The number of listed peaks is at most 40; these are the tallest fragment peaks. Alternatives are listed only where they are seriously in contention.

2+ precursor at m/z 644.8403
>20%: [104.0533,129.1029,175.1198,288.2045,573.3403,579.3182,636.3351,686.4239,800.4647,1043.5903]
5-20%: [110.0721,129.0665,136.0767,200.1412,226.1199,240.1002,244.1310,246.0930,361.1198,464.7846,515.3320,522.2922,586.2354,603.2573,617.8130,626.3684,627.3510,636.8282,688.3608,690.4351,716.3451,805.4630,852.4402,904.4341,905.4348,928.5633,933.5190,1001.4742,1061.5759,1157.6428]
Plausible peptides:
#1 MNDKNIGLDLR 0.99
Modifications: none
Elemental formula: C53H93N17O18S
From protein: DegT/DnrJ/EryC1/StrS aminotransferase family (DEACI_2050, A0A8S0W5I8)
Taxon: Acididesulfobacillus acetoxydans
Observed mass: 1287.666 Da
Termini: one end was not made by the enzyme
Peak annotations:
104.0533	imm(M)
175.1198	y1
244.1310	internal DK
246.0930	b2
288.2045	y2
361.1198	b3
464.7846	y8++
522.2922	y9++
573.3403	y5
579.3182	y10++
586.2354	b5-NH3
603.2573	b5
636.3351	precursor-NH3++
686.4239	y6
716.3451	b6
800.4647	y7
928.5633	y8
1001.4742	b9
1043.5903	y9
1157.6428	y10

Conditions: Sample: Acididesulfobacillus acetoxydans. Cleavage enzyme: trypsin. Instrument = Orbitrap Exploris 480; fragmentation = HCD.